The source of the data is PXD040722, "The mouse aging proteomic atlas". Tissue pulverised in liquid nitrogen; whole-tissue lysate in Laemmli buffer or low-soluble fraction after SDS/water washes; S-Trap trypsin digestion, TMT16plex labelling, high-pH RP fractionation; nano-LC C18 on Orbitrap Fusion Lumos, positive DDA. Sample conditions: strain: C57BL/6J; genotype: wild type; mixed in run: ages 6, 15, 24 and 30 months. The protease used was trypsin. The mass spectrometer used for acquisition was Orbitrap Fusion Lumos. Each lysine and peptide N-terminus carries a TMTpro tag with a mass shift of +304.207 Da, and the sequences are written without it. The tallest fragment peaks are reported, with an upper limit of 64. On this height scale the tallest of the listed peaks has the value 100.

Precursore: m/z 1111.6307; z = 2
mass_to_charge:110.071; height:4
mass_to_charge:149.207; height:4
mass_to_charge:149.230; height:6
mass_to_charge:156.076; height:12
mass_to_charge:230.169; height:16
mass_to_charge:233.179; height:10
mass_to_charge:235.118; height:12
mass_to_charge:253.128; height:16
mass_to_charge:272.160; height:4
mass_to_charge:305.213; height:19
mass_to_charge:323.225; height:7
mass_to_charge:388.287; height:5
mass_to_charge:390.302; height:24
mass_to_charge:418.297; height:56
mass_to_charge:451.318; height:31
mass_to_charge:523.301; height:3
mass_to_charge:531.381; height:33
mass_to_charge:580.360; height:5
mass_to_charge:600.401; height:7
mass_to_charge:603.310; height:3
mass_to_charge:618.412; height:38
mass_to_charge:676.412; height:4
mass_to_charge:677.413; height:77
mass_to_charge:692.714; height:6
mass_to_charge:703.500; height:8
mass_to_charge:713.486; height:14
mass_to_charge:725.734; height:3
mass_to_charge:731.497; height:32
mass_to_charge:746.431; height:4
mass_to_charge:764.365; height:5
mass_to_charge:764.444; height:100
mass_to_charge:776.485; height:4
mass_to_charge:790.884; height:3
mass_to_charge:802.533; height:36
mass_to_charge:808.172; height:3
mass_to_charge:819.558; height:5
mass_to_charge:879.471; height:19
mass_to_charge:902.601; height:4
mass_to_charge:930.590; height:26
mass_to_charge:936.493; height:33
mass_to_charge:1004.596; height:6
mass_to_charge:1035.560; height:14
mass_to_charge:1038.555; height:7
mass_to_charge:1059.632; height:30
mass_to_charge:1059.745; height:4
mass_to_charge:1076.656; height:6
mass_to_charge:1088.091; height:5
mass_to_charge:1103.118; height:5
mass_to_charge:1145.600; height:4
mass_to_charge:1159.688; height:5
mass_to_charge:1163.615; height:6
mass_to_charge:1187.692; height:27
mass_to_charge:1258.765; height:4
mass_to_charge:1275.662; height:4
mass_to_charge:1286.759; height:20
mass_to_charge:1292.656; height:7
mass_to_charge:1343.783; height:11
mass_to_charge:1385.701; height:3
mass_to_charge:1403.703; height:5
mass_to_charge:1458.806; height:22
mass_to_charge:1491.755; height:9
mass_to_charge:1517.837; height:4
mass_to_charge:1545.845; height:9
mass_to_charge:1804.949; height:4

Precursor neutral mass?
The value is 2221.247 Da, the product of (m/z − 1.00728) and 2.

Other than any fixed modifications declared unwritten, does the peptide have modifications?
Yes. Present: deamidation on N11.

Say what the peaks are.
y1+ = 451.318, y2+ = 580.360, y3+ = 677.413, y4+ = 764.444, y5+ = 879.471, y6+ = 936.493, y7+ = 1035.560, y8+ = 1163.615, y9+ = 1292.656, y11+ = 1491.755, y14+ = 1804.949, b1+ = 418.297, b2+ = 531.381, b3+ = 618.412, b4+ = 731.497, b5+ = 802.533, b6+ = 930.590, b7+ = 1059.632, b8+ = 1187.692, b9+ = 1286.759, b10+ = 1343.783, b11+ = 1458.806, b12+ = 1545.845, y4-H2O+ = 746.431, y8-H2O+ = 1145.600, y10-NH3+ = 1403.703, b3-H2O+ = 600.401, b4-H2O+ = 713.486, a1+ = 390.302, a4+ = 703.500, a6+ = 902.601, a9+ = 1258.765, a12+ = 1517.837, parent-NH3++ = 1103.118, internal SLA = 272.160, whole tag = 305.213

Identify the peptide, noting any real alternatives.
#1 ILSLAQEQVGN(+0.98)SPEK - 99%

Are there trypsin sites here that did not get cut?
Missed sites: 0.

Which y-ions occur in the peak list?
y1, y2, y3, y4, y5, y6, y7, y8, y9, y11 and y14.

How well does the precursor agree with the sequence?
The error is +0.8 ppm relative to the theoretical m/z of 1111.6298.

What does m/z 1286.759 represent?
For m/z 1286.759, the assignment is b9+: the first 9 residues (ILSLAQEQV), charge 1+.